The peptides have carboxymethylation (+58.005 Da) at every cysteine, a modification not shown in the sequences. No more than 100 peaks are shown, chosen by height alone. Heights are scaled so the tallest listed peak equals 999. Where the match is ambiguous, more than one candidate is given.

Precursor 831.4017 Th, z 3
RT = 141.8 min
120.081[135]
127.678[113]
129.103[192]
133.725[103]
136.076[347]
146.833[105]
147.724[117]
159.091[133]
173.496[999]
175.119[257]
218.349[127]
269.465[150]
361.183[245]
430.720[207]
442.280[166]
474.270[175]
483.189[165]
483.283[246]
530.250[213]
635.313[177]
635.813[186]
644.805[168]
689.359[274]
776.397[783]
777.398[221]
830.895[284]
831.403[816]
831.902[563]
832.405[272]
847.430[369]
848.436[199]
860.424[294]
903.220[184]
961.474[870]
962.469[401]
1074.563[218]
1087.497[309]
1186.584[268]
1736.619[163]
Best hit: VDLQHLCGYVTMLNASSQLADR (90%)
Molecular formula: C105H170N30O36S2
Precursor mass error: -0.1 ppm
Intensity explained: 52%
Cleavages seen: 9 of 21
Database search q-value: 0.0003
Organism: Homo sapiens
Neutral mass: 2491.183 Da
Stretches of unproven order: V1-Y9, V10-M12, S17-Q18, A20-D21
Peak assignments: 136.076 [Y immonium] | 175.119 [y1] | 361.183 [y3] | 474.270 [y4] | 635.313 [b11-H2O^2] | 635.813 [b11-H2O^2 M+1] | 689.359 [y6] | 776.397 [y7] | 777.398 [y7 M+1] | 831.403 [prec^3] | 847.430 [y8] | 848.436 [y8 M+1] | 961.474 [y9] | 962.469 [y9 M+1] | 1074.563 [y10] | 1087.497 [b9]

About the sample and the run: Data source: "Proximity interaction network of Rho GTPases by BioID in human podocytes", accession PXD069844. The biological source of the sample is Homo sapiens. Conditions of this sample: material: immortalized podocytes, streptavidin pulldown; treatment: BioID bait Rac1; genotype: wild type. Proteins were digested with trypsin. Data acquired on Orbitrap Fusion.